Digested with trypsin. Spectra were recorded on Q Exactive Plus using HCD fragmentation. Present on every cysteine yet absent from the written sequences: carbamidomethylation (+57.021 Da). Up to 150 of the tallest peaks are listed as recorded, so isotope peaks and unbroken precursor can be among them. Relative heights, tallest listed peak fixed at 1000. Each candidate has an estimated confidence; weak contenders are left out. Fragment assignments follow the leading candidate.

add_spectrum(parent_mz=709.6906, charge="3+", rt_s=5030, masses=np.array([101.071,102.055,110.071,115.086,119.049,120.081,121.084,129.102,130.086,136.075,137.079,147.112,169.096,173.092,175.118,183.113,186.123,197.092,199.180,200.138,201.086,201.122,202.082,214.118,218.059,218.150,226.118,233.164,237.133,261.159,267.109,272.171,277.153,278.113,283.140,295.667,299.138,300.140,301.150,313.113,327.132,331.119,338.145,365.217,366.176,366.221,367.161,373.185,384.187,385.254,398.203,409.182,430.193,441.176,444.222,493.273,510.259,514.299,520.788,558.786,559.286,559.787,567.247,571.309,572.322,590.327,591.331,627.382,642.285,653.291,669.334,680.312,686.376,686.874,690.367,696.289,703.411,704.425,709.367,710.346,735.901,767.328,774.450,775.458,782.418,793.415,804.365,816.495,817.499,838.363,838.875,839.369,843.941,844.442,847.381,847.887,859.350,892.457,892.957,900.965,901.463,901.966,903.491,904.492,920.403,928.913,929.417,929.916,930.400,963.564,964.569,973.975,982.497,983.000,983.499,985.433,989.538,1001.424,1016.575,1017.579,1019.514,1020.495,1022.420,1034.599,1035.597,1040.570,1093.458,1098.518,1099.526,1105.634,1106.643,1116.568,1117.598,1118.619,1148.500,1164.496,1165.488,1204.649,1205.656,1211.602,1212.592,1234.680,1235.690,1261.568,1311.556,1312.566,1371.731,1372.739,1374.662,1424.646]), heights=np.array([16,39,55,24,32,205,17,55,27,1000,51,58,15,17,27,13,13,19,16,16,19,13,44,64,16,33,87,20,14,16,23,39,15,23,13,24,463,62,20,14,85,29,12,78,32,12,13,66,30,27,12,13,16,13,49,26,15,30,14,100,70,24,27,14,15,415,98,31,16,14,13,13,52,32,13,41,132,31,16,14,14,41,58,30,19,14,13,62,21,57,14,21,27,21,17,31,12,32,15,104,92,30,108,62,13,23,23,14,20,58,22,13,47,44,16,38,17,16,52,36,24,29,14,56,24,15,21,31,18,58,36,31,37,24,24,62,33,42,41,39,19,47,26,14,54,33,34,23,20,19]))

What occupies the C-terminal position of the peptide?
Lysine, symbol K.

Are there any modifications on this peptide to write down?
Nope.

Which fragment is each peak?
147.112: y1, 218.150: y2, 365.217: y3, 183.113: y3++, 493.273: y4, 590.327: y5, 295.667: y5++, 703.411: y6, 816.495: y7, 963.564: y8, 1034.599: y9, 1105.634: y10, 1234.680: y11, 1371.731: y12, 686.376: y12++, 735.901: y13++, 843.941: y15++, 900.965: y16++, 982.497: y17++, 327.132: b2, 441.176: b3, 1022.420: b8, 1093.458: b9, 1164.496: b10, 1311.556: b11, 1424.646: b12, 129.102: y1-H2O, 130.086: y1-NH3, 200.138: y2-H2O, 201.122: y2-NH3, 892.457: y16-NH3++, 973.975: y17-NH3++, 299.138: a2, 173.092: int EA-CO, 201.086: int EA, 202.082: int NS, 226.118: int PQ, 233.164: int FI-CO, 237.133: int VH, 261.159: int FI, 267.109: int HE, 278.113: int YN, 338.145: int HEA, 366.176: int EVH, 373.185: int PQF, 409.182: int HEAA, 430.193: int NSEV, 444.222: int PQFA, 101.071: imm(Q), 102.055: imm(E), 110.071: imm(H), 120.081: imm(F), 136.075: imm(Y), 121.084: imm(F) isotope, 137.079: imm(Y) isotope, 300.140: a2 isotope, 366.221: y3 isotope, 591.331: y5 isotope, 686.874: y12++ isotope, 817.499: y7 isotope, 844.442: y15++ isotope, 892.957: y16-NH3++ isotope, 901.463: y16++ isotope, 901.966: y16++ 2nd isotope, 964.569: y8 isotope, 983.000: y17++ isotope, 983.499: y17++ 2nd isotope, 1035.597: y9 isotope, 1106.643: y10 isotope, 1235.690: y11 isotope, 1312.566: b11 isotope, 1372.739: y12 isotope

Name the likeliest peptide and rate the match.
YYNSEVHEAAFILPQFAK
Chance of being right: 99%
Other possibilities: none